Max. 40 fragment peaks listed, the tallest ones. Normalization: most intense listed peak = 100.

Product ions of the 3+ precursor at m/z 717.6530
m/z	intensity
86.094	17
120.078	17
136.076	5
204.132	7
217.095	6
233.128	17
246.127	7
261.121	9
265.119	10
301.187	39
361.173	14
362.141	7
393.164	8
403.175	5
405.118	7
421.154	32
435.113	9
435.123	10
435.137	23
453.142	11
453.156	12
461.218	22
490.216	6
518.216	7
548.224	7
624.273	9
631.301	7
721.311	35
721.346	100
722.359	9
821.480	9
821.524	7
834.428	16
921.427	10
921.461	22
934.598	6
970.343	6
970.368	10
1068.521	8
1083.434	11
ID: EYC(cam)ISSDDLFSLPYC(cam)PGK [99%]
Modified residues: carbamidomethylation on C3 and carbamidomethylation on C15
Theoretical neutral mass: 2149.9336 Da
Error: +1.6 ppm
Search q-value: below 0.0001
Protein match: Thioredoxin reductase 1, cytoplasmic (TXNRD1, Q16881)
Residues: 325-342
Species: Homo sapiens
Observed mass: 2149.937 Da
Order taken from the database: E1-C3, I4-D8, G17-K18
Peak assignments: 86.094 is imm L/I; 120.078 is imm F; 136.076 is imm Y; 204.132 is y2; 265.119 is a2; 301.187 is y3; 361.173 is y6++; 421.154 is internal PYC(cam); 435.137 is b3-H2O; 453.142 is b3; 461.218 is y4; 548.224 is b4-H2O; 624.273 is y5; 721.346 is y6; 834.428 is y7; 921.461 is y8; 970.343 is b8; 1068.521 is y9; 1083.434 is b9

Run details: Origin (species): Homo sapiens. Digest: trypsin. Mass spectrometer used: TripleTOF 5600.